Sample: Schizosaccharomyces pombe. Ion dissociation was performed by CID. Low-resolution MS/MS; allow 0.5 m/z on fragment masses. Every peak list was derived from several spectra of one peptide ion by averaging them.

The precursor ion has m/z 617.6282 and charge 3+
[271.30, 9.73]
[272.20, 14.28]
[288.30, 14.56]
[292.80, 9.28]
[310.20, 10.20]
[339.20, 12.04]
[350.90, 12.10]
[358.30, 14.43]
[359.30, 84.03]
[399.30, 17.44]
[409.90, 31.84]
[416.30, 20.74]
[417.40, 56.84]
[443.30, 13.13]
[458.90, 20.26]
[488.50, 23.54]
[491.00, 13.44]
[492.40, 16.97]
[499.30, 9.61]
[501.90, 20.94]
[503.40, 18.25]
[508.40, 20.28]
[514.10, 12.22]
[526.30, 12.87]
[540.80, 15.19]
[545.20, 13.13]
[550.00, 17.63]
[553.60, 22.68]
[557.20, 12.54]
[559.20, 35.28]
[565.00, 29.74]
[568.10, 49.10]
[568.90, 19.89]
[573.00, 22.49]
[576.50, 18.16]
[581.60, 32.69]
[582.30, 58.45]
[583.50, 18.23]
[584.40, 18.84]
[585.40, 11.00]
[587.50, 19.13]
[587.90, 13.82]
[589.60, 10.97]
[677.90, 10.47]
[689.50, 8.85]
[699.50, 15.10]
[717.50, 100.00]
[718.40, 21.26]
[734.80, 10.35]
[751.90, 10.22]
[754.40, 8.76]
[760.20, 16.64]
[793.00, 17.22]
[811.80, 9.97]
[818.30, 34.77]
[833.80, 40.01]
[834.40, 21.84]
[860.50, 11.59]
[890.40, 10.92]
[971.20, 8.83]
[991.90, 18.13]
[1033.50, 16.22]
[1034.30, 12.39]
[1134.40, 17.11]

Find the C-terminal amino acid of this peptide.
R (arginine).

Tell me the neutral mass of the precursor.
Subtract 1.00728 from the m/z and multiply the result by 3: 1849.863 Da.

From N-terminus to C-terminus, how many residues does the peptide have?
Residue count: 16.

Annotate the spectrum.
y4 at 492.40; y6 at 717.50; y6^2+ at 359.30; y7 at 818.30; y7^2+ at 409.90; y10^2+ at 553.60; y14^2+ at 833.80; y15^2+ at 890.40; b7^2+ at 417.40; b9 at 1033.50; b10^2+ at 568.10; y6-H2O at 699.50; y6 isotope at 718.40; b9 isotope at 1034.30

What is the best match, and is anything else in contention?
* ALM(ox)NYHSTVTPQTSER	very high, 99%

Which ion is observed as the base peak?
Assignment for m/z 717.50: y6, i.e. the last 6 residues (PQTSER), charge 1+.